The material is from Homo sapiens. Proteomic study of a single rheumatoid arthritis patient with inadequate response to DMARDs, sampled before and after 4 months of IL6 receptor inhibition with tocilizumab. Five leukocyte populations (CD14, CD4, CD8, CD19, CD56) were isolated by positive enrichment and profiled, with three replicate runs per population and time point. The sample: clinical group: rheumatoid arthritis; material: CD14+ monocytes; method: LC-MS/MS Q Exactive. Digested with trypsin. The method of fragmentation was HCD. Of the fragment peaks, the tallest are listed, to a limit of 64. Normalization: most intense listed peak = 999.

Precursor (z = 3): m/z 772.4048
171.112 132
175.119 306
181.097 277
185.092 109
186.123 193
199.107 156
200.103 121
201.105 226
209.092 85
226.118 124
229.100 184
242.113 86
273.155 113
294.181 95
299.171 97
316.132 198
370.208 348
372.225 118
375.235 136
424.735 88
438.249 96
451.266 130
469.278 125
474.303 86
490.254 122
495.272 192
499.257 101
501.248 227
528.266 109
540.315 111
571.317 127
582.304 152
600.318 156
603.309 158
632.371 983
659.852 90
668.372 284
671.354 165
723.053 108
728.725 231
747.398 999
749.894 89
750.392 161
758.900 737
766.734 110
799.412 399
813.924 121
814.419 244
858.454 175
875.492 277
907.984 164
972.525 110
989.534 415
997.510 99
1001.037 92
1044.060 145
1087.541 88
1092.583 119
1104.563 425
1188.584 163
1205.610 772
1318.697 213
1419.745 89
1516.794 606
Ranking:
1) MPSGKVAQPTITDNKDGTVTVR 99%
PTMs: none; Elemental formula: C97H167N29O34S; Theoretical neutral mass: 2314.1951 Da; Error: -1.1 ppm; Bond coverage: 18 of 21; Protein: Filamin-A (FLNA, P21333); Neutral mass: 2314.193 Da; Order not fixed by the main ion series: G4-K5, G17-T18, T20-V21
Matched peaks:
- 171.11: int. VA
- 175.12: y1
- 181.10: int. PT-H2O
- 185.09: int. PS
- 186.12: int. GK
- 199.11: int. PT
- 200.10: int. AQ
- 201.11: a2
- 226.12: int. QP
- 229.10: b2
- 242.11: int. PSG
- 273.16: int. SGK
- 299.17: int. VAQ
- 316.13: b3
- 370.21: int. PSGK
- 372.23: int. SGKV
- 375.24: y3
- 438.25: y8++
- 469.28: int. PSGKV
- 474.30: y4
- 490.25: b10-H2O++
- 495.27: y9++
- 499.26: b10++
- 501.25: b5
- 528.27: int. PTITD
- 540.32: int. PSGKVA
- 582.30: b6-H2O
- 600.32: b6
- 603.31: y11++
- 632.37: y6
- 659.85: y12++
- 671.35: b7
- 728.73: y21+++
- 747.40: y7
- 749.89: y14-H2O++
- 750.39: y14-NH3++
- 758.90: y14++
- 766.73: precursor-NH3+++
- 799.41: b8
- 813.92: y15-H2O++
- 814.42: y15-NH3++
- 858.45: y16++
- 875.49: y8
- 907.98: y17++
- 989.53: y9
- 997.51: b10
- 1044.06: y20++
- 1087.54: y10-NH3
- 1092.58: y21++
- 1104.56: y10
- 1188.58: y11-NH3
- 1205.61: y11
- 1318.70: y12
- 1419.75: y13
- 1516.79: y14